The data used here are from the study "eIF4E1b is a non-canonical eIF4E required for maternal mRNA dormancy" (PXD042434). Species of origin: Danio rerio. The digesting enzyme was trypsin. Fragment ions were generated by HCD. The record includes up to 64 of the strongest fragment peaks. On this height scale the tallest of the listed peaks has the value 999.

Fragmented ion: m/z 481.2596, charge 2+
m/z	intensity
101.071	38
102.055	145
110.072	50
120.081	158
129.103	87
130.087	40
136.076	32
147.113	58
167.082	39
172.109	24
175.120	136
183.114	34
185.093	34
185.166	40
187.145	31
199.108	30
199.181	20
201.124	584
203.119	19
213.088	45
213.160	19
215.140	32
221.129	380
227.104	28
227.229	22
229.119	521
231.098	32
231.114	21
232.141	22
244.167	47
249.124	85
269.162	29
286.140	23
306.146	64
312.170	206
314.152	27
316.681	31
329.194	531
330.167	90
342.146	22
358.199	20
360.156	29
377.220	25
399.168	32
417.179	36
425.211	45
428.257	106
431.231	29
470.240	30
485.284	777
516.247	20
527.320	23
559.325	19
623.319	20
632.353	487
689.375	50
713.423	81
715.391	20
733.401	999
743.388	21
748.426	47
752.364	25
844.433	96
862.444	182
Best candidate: VETFGVPGR, probability 0.99
Modifications: none
Molecular formula: C43H68N12O13
Error: +1.8 ppm
From protein: Zgc:55673 protein (lsm14b, A8E580)
Position in protein: 340-348
Organism: Danio rerio
Order taken from the database: G5-V6
Annotated peaks: 102.055 is immonium E; 120.081 is immonium F; 175.120 is y1; 201.124 is a2; 213.088 is internal-ET-H2O; 221.129 is internal-TF-CO; 229.119 is b2; 231.098 is internal-ET; 231.114 is internal-TF-H2O; 232.141 is y2; 249.124 is internal-TF; 306.146 is internal-TFG; 312.170 is y3-NH3; 316.681 is y6 2+; 329.194 is y3; 330.167 is b3; 358.199 is y7-H2O 2+; 485.284 is y5; 516.247 is b5-H2O; 632.353 is y6; 715.391 is y7-H2O; 733.401 is y7; 844.433 is y8-H2O; 862.444 is y8